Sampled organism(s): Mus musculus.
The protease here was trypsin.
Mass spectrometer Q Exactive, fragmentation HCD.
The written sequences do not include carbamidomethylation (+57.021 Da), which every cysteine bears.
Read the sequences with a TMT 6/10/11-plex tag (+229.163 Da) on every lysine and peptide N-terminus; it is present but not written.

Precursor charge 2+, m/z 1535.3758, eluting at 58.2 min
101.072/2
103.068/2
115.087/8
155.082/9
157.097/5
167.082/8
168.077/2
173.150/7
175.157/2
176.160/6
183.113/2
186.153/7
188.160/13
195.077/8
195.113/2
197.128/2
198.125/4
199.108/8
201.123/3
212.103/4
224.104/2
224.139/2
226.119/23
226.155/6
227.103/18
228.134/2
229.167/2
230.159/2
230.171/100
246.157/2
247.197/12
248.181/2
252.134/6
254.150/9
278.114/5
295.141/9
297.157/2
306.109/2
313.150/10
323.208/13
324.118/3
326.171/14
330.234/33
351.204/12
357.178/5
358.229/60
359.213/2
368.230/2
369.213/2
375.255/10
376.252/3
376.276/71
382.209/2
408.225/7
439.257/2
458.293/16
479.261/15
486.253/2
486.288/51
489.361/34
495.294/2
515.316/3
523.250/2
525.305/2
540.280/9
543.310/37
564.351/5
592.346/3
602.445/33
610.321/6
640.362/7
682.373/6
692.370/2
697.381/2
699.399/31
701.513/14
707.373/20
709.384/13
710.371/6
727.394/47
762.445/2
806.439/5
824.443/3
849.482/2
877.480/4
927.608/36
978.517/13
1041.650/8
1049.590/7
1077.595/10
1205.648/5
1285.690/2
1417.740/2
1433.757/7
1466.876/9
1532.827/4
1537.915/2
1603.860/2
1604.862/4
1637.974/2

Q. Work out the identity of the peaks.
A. y1 +K = 376.276, y2 +L = 489.361, y3 +L = 602.445, y4 +V = 701.513, y6 +PE = 927.608, y7 +N = 1041.650, y11 = 1466.876, y12 +A = 1537.915, b1 +Q = 358.229, b2 +Q = 486.288, b3 +G = 543.310, b4 +P = 640.362, b5 +S = 727.394, b6 +P = 824.443, b8 +PG = 978.517, b9 +V = 1077.595, b10 +Q = 1205.648, b12 +LD = 1433.757, b13 +V = 1532.827, b14 +A = 1603.860, b5-H2O = 709.384, b5-NH3 = 710.371, b6-H2O = 806.439, a1 = 330.234, a2 = 458.293, a3 = 515.316, a5 = 699.399, a9 = 1049.590, GP internal = 155.082, GV internal = 157.097, SL-H2O internal = 183.113, PP internal = 195.113, PQ-CO internal = 198.125, PE-CO internal = 199.108, SL internal = 201.123, NP internal = 212.103, PQ internal = 226.119, PE internal = 227.103, VQ internal = 228.134, PPG internal = 252.134, PGV internal = 254.150, PQS-H2O internal = 295.141, APQ internal = 297.157, PQS internal = 313.150, PEV internal = 326.171, PPGV internal = 351.204, QLD internal = 357.178, PGVQ internal = 382.209, PEVL internal = 439.257, PPGVQ internal = 479.261, PGVQL internal = 495.294, PQSLN internal = 540.280, PPGVQL internal = 592.346, PGVQLD internal = 610.321, immonium Q = 101.072, whole tag = 230.171

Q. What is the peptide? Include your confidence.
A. QQGPSPPGVQLDVAPQSLNPEVLLK
Match confidence: 99%

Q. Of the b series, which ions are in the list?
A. b1, b2, b3, b4, b5, b6, b8, b9, b10, b12, b13 and b14.

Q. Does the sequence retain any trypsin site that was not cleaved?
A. No, none.

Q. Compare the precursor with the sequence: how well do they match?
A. Theoretical m/z = 1535.3711, thus error = +3.1 ppm.

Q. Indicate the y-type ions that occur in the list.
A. y1, y2, y3, y4, y6, y7, y11 and y12.